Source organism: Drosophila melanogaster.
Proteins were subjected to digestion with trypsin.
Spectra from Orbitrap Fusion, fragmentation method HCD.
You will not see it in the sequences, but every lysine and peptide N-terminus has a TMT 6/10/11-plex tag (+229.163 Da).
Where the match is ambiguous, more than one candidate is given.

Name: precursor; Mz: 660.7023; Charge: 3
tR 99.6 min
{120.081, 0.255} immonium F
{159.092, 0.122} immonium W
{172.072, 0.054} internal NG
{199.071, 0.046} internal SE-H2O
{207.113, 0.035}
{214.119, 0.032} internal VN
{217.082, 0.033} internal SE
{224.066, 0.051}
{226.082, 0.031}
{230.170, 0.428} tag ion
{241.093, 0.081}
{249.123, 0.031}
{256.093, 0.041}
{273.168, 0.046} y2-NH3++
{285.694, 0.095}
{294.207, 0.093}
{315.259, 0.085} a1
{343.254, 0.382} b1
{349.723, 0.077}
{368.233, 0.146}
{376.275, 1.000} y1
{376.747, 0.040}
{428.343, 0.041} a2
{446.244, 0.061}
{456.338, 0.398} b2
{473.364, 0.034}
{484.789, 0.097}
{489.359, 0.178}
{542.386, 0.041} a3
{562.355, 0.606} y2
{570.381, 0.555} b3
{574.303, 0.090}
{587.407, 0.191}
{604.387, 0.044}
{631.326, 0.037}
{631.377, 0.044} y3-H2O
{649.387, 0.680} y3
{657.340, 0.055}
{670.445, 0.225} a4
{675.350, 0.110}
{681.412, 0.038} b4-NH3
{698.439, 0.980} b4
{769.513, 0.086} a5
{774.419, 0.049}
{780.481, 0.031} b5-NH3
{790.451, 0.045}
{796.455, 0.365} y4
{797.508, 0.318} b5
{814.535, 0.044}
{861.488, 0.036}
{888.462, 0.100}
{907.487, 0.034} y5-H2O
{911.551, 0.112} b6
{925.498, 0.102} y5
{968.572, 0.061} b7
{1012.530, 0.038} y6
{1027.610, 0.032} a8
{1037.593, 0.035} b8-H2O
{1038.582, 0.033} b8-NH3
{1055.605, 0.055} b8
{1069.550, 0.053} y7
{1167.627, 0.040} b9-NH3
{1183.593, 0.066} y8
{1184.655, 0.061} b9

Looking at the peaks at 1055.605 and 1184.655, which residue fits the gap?
The step is 129.050; glutamate (E) has residue mass 129.043 and matches it.

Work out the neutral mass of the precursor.
The calculation (m/z − 1.00728) × 3 returns 1979.085 Da.

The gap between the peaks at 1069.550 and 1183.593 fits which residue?
The gap equals 114.043 and corresponds to asparagine (N), which has a residue mass of 114.043.

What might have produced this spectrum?
LLNQVNGSEFSWK
Match probability: 0.99